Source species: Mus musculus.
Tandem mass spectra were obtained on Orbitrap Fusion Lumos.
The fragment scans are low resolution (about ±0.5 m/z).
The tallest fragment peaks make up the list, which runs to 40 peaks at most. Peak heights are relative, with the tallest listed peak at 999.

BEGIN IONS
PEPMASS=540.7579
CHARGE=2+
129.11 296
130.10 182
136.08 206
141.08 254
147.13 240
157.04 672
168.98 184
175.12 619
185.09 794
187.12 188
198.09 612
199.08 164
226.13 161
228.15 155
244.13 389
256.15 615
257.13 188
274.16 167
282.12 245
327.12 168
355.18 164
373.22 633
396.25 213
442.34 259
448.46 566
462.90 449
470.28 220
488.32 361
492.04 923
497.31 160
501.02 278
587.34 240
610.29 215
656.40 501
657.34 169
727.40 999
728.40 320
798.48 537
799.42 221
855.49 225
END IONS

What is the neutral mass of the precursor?
1079.501 Da, where the mass equals 2 times (m/z − 1.00728).

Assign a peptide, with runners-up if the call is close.
RVK[Acetyl]TEAAPS[Phospho] (prob. 98%)

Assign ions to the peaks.
a1: 129.11
y2-H3PO4: 185.09
a2: 228.15
b2 or y3-H3PO4: 256.15
y4-H3PO4: 327.12
b8(2+): 448.46
y8(2+): 462.90
precursor-H3PO4(2+): 492.04
b5: 656.40
b5 13C: 657.34
b6 or y7-H3PO4: 727.40
b7: 798.48
b7 13C: 799.42

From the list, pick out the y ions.
y8.

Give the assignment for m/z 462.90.
You are looking at y8(2+) at m/z 462.90, which corresponds to the last 8 residues (VKTEAAPS), charge 2+.